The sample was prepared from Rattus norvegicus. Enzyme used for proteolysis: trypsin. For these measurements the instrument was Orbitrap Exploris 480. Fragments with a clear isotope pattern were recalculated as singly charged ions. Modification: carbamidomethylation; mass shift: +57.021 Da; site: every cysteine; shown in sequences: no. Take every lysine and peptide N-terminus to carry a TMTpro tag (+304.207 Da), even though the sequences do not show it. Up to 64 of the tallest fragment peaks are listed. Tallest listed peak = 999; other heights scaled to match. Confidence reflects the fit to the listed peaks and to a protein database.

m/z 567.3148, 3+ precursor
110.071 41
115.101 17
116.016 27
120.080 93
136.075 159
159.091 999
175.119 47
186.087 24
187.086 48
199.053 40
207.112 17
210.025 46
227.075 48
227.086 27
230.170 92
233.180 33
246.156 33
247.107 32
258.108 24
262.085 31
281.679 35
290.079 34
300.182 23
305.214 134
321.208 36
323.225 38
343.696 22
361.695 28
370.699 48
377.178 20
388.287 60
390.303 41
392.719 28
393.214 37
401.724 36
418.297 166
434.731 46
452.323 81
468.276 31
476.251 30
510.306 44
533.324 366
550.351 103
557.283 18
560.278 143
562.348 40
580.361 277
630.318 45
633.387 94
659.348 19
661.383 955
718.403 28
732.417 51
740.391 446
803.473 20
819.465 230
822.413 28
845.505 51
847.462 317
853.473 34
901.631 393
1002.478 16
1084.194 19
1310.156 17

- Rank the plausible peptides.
  1. LDQWLCEK (prob. 0.99)

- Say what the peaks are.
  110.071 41 ?
115.101 17 ?
116.016 27 ?
120.080 93 ?
136.075 159 ?
159.091 999 Imm-W
175.119 47 ?
186.087 24 ?
187.086 48 ?
199.053 40 ?
207.112 17 ?
210.025 46 ?
227.075 48 ?
227.086 27 ?
230.170 92 ?
233.180 33 ?
246.156 33 ?
247.107 32 ?
258.108 24 ?
262.085 31 internal-CE-CO
281.679 35 y2-H2O++
290.079 34 internal-CE
300.182 23 ?
305.214 134 intact tag
321.208 36 ?
323.225 38 ?
343.696 22 ?
361.695 28 y3-H2O++
370.699 48 y3++
377.178 20 ?
388.287 60 ?
390.303 41 a1
392.719 28 ?
393.214 37 ?
401.724 36 ?
418.297 166 b1
434.731 46 ?
452.323 81 ?
468.276 31 ?
476.251 30 ?
510.306 44 ?
533.324 366 b2
550.351 103 ?
557.283 18 ?
560.278 143 ?
562.348 40 y2-H2O
580.361 277 y2
630.318 45 ?
633.387 94 a3
659.348 19 ?
661.383 955 b3
718.403 28 ?
732.417 51 ?
740.391 446 y3
803.473 20 ?
819.465 230 a4
822.413 28 ?
845.505 51 ?
847.462 317 b4
853.473 34 y4
901.631 393 ?
1002.478 16 ?
1084.194 19 ?
1310.156 17 ?

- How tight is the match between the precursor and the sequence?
  Theory gives m/z 567.3160; the error is then -2.0 ppm.

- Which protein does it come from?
  Alpha-lactalbumin (LALBA, P00711, Bos taurus), residues 134 to 141.